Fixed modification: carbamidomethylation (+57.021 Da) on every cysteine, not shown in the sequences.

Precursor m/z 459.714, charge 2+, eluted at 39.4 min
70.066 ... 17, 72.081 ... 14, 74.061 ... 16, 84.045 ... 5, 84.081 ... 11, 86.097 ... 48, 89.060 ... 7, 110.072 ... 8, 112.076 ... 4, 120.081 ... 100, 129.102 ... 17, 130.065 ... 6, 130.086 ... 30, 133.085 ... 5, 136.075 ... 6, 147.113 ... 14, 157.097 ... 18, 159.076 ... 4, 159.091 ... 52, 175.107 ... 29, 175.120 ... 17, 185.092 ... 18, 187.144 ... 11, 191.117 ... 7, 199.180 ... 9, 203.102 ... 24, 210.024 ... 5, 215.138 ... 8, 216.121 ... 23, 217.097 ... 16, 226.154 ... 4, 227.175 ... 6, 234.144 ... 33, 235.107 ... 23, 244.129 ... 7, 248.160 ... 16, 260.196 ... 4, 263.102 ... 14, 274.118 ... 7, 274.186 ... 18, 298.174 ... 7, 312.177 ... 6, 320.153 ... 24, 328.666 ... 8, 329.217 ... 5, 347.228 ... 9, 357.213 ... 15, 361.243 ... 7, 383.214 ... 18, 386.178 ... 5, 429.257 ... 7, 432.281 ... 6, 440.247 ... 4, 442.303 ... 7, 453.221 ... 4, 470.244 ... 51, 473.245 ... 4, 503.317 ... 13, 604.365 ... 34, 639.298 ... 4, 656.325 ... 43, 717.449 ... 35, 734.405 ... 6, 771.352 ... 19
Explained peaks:
175.120 y1
312.177 y2
383.214 y3
470.244 y4
656.325 y5
328.666 y5++
771.352 y6
386.178 y6++
263.102 b2
453.221 y4-NH3
639.298 y5-NH3
320.153 y5-NH3++
235.107 a2
110.072 H immonium
120.081 F immonium
159.091 W immonium
Putative peptide: FDWSAHR [confident]
Molecular formula: C42H55N13O11
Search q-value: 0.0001
From protein: O-methyltransferase family protein (RAM_27730, A0A9R0UAS4)
Protein positions: 165-171
Taxon: Amycolatopsis mediterranei

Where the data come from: The sample comes from Amycolatopsis mediterranei S699. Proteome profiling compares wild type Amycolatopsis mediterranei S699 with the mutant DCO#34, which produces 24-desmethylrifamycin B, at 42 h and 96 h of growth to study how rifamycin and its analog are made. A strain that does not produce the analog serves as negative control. Sample details: material: cells. Protease for the digest: trypsin. Which instrument? Q Exactive.